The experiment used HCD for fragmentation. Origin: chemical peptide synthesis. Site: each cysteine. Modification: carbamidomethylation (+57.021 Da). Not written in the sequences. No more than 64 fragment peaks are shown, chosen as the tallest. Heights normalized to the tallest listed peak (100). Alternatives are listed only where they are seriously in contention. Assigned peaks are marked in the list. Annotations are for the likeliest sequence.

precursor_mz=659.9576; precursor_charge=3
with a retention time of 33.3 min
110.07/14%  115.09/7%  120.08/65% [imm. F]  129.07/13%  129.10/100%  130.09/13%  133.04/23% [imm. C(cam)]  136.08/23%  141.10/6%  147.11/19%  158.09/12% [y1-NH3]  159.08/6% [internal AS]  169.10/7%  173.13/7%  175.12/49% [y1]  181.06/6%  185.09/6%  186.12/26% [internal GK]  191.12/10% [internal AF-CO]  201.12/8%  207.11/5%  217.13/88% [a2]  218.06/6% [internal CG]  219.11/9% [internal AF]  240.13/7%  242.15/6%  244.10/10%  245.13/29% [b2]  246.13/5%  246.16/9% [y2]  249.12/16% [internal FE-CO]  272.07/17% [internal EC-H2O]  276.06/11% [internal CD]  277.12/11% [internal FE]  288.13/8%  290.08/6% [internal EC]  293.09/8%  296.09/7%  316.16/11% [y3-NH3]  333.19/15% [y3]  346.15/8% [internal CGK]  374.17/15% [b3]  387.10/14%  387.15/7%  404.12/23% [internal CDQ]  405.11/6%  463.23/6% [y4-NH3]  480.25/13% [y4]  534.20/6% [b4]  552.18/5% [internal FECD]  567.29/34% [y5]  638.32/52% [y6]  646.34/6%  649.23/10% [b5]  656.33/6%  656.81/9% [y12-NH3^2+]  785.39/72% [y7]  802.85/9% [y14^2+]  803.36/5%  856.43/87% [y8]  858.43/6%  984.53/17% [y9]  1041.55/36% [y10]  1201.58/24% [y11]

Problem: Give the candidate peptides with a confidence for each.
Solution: PFECDQCGKAFASFSAR
How sure: 99%
Next best: none

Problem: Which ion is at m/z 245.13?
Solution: It is b2 at m/z 245.13: the first 2 residues (PF), charge 1+.

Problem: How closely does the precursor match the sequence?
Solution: The error is 0.0 ppm, given a calculated m/z of 659.9576.